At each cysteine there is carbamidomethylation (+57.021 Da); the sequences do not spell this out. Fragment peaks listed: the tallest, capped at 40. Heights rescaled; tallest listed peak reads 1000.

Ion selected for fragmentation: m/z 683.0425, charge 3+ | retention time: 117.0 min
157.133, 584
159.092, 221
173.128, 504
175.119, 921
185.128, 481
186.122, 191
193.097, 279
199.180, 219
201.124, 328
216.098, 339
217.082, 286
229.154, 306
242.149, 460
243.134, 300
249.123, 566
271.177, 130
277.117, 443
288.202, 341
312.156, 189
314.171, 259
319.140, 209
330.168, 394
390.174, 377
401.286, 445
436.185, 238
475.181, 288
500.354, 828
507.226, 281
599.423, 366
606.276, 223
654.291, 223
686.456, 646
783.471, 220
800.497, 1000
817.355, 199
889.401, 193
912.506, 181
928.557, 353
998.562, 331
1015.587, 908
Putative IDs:
  FESEILEAISQNSVVIIR, probability 99%
PTMs: none | Theoretical neutral mass: 2046.0997 Da | Mass error: +2.9 ppm | Intensity explained: 73% | Cleavages seen: 11 of 17 | From protein: ATP-dependent RNA helicase A (DHX9, Q08211) | Protein positions: 393-410 | Observed mass: 2046.106 Da | Order taken from the database: F1-E2, S3-I5, L6-I9
Peak labels: 175.119 -> y(1), 288.202 -> y(2), 401.286 -> y(3), 500.354 -> y(4), 599.423 -> y(5), 686.456 -> y(6), 800.497 -> y(7), 928.557 -> y(8), 1015.587 -> y(9), 277.117 -> b(2), 606.276 -> b(5), 271.177 -> y(2)-NH3, 783.471 -> y(7)-NH3, 998.562 -> y(9)-NH3, 475.181 -> b(4)-H2O, 249.123 -> a(2), 157.133 -> int AI-CO, 173.128 -> int IS-CO, 185.128 -> int AI, 201.124 -> int IS, 216.098 -> int SQ, 217.082 -> int ES, 243.134 -> int EI, 314.171 -> int LEA

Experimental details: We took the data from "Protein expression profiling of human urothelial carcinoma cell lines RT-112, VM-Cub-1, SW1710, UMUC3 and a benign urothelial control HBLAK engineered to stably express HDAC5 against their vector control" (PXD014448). Source species: Homo sapiens. Sample conditions: strain: UM-UC-3; material: cultured cells; genotype: empty vector control; health: urothelial carcinoma; medium: DMEM GlutaMAX with 10% fetal calf serum. The peptides come from proteins digested with trypsin. Spectra from Q Exactive, fragmentation method HCD.